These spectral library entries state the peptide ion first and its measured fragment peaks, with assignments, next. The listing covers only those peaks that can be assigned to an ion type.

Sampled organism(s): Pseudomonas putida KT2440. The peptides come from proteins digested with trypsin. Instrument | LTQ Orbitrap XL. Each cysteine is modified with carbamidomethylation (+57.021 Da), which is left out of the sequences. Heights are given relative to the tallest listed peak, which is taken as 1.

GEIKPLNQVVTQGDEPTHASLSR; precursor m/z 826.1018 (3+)
1025.022 [1.000] (y19++)
1169.551 [0.593] (y11)
868.460 [0.573] (y8)
1398.666 [0.435] (y13)
434.738 [0.225] (y8++)
242.186 [0.217] (internal IK)
997.502 [0.195] (y9)
880.487 [0.160] (b8)
1497.729 [0.144] (y14)
187.071 [0.140] (b2)
699.834 [0.133] (y13++)
533.307 [0.131] (y5)
726.383 [0.118] (y20+++)
552.312 [0.062] (internal PLNQV)
462.267 [0.057] (y4)
1297.605 [0.056] (y12)
Certainty: highly likely